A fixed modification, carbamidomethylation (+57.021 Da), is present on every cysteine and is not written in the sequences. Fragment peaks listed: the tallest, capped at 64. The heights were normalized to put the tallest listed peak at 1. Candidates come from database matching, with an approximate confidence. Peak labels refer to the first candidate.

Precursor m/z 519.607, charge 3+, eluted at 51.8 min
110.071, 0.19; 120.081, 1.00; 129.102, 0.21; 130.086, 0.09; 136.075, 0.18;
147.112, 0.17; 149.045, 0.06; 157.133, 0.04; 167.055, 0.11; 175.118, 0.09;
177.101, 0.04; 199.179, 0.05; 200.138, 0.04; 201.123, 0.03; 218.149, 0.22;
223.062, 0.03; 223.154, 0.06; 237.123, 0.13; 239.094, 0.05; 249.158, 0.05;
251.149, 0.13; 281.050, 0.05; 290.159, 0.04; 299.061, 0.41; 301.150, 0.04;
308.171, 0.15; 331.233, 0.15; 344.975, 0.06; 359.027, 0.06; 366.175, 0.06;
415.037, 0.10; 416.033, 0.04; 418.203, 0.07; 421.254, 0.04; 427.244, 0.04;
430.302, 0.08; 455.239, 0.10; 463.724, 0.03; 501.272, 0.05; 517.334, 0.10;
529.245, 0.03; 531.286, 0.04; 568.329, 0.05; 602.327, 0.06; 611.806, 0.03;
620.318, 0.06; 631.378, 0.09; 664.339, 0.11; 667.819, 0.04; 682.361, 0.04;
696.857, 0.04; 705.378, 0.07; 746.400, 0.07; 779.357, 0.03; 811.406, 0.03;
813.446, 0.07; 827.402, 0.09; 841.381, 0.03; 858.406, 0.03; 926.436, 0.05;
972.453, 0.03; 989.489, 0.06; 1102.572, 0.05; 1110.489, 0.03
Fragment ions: 147.11 [y1], 218.15 [y2], 331.23 [y3], 430.30 [y4], 517.33 [y5], 631.38 [y6], 746.40 [y7], 989.49 [y9], 1102.57 [y10], 620.32 [y11(2+)], 705.38 [y13(2+)], 455.24 [b4], 568.33 [b5], 682.36 [b6], 811.41 [b7], 926.44 [b8], 463.72 [b8(2+)], 129.10 [y1-H2O], 130.09 [y1-NH3], 200.14 [y2-H2O], 201.12 [y2-NH3], 972.45 [y9-NH3], 611.81 [y11-NH3(2+)], 1110.49 [b10-NH3], 696.86 [b13-H2O(2+)], 177.10 [a2], 427.24 [a4], 223.15 [int. IH-CO], 251.15 [int. IH], 301.15 [int. NSV], 308.17 [int. GIH], 421.25 [int. GIHI], 110.07 [imm H], 120.08 [imm F]
Leading candidate: FGIHINEDNSVIAK
Match probability: 99%
Next best: none found
Elemental formula: C69H109N19O22; Explained intensity: 61%; Backbone bonds with an ion: 12 of 13; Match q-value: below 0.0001; Protein match: 1,4-alpha-glucan branching enzyme (100118463, A0A7M7H6I2); Protein positions: 66-79; Measured neutral mass: 1555.799 Da
Further peaks fit a co-eluting peptide: LCTHLDTIALAGDR, charge 3, m/z 519.27; its peaks: 175.12 [y1], 418.20 [y4], 531.29 [y5], 602.33 [y6], 841.38 [b7]

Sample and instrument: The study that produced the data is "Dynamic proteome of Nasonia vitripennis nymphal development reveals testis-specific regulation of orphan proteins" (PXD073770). The biological source of the sample is Nasonia vitripennis. Digestion was done with trypsin. Recorded on Q Exactive HF.